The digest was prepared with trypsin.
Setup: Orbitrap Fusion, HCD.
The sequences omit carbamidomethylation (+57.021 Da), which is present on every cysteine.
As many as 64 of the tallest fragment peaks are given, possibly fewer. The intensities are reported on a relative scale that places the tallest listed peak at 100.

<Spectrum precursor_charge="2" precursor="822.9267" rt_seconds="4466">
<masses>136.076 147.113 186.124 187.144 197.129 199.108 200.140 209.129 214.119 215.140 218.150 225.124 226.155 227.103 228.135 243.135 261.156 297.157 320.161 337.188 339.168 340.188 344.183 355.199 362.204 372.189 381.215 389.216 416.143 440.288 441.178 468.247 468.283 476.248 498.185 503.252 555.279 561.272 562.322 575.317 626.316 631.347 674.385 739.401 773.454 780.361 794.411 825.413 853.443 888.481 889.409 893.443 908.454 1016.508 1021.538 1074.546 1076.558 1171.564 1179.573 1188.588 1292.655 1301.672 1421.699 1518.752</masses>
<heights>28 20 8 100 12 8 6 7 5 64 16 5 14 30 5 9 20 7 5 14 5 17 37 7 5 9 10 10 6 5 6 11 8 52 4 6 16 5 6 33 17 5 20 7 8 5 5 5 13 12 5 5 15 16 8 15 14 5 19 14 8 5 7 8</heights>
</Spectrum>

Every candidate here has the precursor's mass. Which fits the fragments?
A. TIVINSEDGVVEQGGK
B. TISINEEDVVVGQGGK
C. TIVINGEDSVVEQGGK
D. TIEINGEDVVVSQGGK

D, peptide TIEINGEDVVVSQGGK. Matching b and y ions: 4 for A, 4 for B, 4 for C and 13 for D.

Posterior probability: 99%
Peak identities: 147.113 -> y1; 261.156 -> y3; 389.216 -> y4; 476.248 -> y5; 575.317 -> y6; 674.385 -> y7; 773.454 -> y8; 888.481 -> y9; 1074.546 -> y11; 1188.588 -> y12; 1301.672 -> y13; 215.140 -> b2; 344.183 -> b3; 186.124 -> y2-H2O; 372.189 -> y4-NH3; 1171.564 -> y12-NH3; 197.129 -> b2-H2O; 187.144 -> a2; 200.140 -> int. IN-CO; 225.124 -> int. IE-H2O; 228.135 -> int. IN; 243.135 -> int. IE; 416.143 -> int. NGED
Looks chimeric with: KPEIYYNIASSYAK (2+), giving 218.150 -> y2; 226.155 -> b2; 355.199 -> b3; 381.215 -> y3; 468.247 -> y4; 468.283 -> b4; 555.279 -> y5; 626.316 -> y6; 631.347 -> b5; 739.401 -> y7; 794.411 -> b6; 853.443 -> y8; 908.454 -> b7; 1016.508 -> y9; 1021.538 -> b8; 1179.573 -> y10; 1292.655 -> y11; 1421.699 -> y12; 1518.752 -> y13